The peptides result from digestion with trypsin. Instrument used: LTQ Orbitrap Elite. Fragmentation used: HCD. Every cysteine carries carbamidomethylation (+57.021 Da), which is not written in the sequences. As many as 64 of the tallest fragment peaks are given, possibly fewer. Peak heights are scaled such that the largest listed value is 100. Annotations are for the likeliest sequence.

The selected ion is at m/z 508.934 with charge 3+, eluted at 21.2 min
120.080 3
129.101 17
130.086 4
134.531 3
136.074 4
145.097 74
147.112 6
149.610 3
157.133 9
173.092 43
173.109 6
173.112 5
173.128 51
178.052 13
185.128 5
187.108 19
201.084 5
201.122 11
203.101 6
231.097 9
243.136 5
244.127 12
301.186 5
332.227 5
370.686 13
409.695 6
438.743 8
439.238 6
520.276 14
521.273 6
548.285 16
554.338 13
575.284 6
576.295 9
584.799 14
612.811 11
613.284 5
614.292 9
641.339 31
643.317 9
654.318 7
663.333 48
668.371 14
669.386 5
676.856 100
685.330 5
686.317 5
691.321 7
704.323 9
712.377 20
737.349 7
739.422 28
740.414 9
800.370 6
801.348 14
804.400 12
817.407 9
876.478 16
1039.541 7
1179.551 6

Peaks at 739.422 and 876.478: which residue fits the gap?
The two peaks differ by 137.056; this matches histidine (H), residue mass 137.059.

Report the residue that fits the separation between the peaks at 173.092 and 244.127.
Here the gap is 71.035, a match for alanine (A) with its residue mass of 71.037.

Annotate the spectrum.
147.11 y1+ +K; 301.19 y3+ +PG; 554.34 y5+ +PR; 739.42 y7+ +AN; 876.48 y8+ +H; 438.74 y8++; 1039.54 y9+ +Y; 520.28 y9++; 584.80 y10++ +E; 641.34 y11++ +L; 676.86 y12++ +A; 712.38 y13++ +A; 173.09 b2+ +TA; 244.13 b3+ +A; 612.81 b11++; 129.10 y1-H2O+; 130.09 y1-NH3+; 187.11 y2-NH3+; 145.10 a2+; 157.13 internal AL-CO; 185.13 internal AL; 243.14 internal LE; 439.24 internal ANPR; 136.07 imm Y

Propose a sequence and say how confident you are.
TAALEYHANPRPGK (99%)